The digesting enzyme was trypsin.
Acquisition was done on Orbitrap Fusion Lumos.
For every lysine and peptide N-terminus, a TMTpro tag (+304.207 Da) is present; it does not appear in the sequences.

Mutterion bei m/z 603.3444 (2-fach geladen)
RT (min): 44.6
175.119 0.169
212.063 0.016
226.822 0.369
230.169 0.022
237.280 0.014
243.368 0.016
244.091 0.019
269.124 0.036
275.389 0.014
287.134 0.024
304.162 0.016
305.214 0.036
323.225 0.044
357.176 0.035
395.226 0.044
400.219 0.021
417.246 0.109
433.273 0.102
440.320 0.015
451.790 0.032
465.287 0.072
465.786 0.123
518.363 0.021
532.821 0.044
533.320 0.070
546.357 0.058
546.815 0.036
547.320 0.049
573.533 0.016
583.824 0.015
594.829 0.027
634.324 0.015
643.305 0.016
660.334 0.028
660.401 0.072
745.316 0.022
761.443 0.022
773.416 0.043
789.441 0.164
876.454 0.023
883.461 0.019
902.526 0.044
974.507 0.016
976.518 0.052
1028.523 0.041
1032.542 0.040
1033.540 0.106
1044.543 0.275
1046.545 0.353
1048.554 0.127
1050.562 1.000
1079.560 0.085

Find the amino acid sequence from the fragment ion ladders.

Precursor m/z 603.3444, charge 2+, neutral mass 1204.674 Da.

Starting from water plus a proton (19.018), the y series reads from the C-terminus:
y1 175.119: +156.101 = R
y2 304.162: +129.043 = E
y3 417.246: +113.084 = L/I
y5 660.334: +243.088 = possibly D + Q, or E + N, or G + W (order not shown)
y6 773.416: +113.082 = L/I
Gap between the last y ion and the whole peptide (MH+): 432.27 = Q with the terminal +304.21

Here is the b series, read from the N-terminus and starting from a proton (1.007):
b1 433.273: +432.266 = Q with the terminal +304.21
b2 546.357: +113.084 = L/I
b3 660.401: +114.044 = N
b4 789.441: +129.040 = E
b5 902.526: +113.085 = L/I
MH+ minus water minus the last b ion: 285.14 = possibly E + R, or V + W (order not shown)

The peptide QLNEIER is the match, with a theoretical mass of 1204.674 Da. The mass differences alone cannot distinguish L from I.

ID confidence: near certain, 99%
Identified fragments: y(1)+ 175.12; y(2)+ 304.16; y(3)+ 417.25; y(5)+ 660.33; y(6)+ 773.42; b(1)+ 433.27; b(2)+ 546.36; b(3)+ 660.40; b(4)+ 789.44; b(5)+ 902.53; y(2)-NH3+ 287.13; y(3)-NH3+ 400.22; y(5)-NH3+ 643.31; a(2)+ 518.36; a(4)+ 761.44; precursor-NH3++ 594.83; int LNE 357.18; whole tag 305.21